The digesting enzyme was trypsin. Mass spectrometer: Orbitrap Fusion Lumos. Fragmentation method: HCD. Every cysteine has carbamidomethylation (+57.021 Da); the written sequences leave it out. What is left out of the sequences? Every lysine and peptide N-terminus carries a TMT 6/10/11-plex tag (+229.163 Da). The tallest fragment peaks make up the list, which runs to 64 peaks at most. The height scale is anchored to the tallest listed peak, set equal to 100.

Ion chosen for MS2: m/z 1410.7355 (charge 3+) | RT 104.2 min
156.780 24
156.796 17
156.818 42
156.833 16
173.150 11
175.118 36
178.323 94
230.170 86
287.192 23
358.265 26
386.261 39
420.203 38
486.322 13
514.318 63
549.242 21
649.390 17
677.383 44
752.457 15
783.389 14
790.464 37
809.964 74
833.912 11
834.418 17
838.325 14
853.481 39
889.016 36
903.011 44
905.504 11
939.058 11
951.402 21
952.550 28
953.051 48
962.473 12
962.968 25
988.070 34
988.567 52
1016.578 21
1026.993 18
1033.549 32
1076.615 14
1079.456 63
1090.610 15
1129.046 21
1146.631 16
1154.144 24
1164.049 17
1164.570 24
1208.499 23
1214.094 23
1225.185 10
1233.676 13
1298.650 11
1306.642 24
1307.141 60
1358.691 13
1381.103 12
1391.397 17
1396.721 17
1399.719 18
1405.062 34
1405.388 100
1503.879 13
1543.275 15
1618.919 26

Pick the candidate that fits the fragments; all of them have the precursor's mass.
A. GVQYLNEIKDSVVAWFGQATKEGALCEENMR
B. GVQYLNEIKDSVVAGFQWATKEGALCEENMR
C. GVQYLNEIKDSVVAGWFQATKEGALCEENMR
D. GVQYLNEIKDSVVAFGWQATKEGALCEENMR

Answer B: GVQYLNEIKDSVVAGFQWATKEGALCEENMR. Matched b and y ions: 26 for A, 29 for B, 27 for C and 26 for D.

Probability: 99%
Explained peaks: y1 175.118 | whole tag 230.170 | b1 287.192 | a2 358.265 | b2 386.261 | y3 420.203 | a3 486.322 | b3 514.318 | y4 549.242 | a4 649.390 | b4 677.383 | b9^2 752.457 | y11^2 783.389 | b5 790.464 | b10^2 809.964 | y12^2 833.912 | y12^2 iso1 834.418 | y6 838.325 | b11^2 853.481 | b12^2 903.011 | y7 951.402 | b13^2 952.550 | b13^2 iso1 953.051 | y14^2 962.473 | y14^2 iso1 962.968 | b14^2 988.070 | b14^2 iso1 988.567 | b15^2 1016.578 | b7 1033.549 | y9 1079.456 | b8 1146.631 | b17^2 1154.144 | y18^2 1164.049 | y10 1208.499 | y21^2 1306.642 | y21^2 iso1 1307.141 | prec-17^3 1405.062 | prec-17^3 iso1 1405.388 | b9 1503.879 | b10 1618.919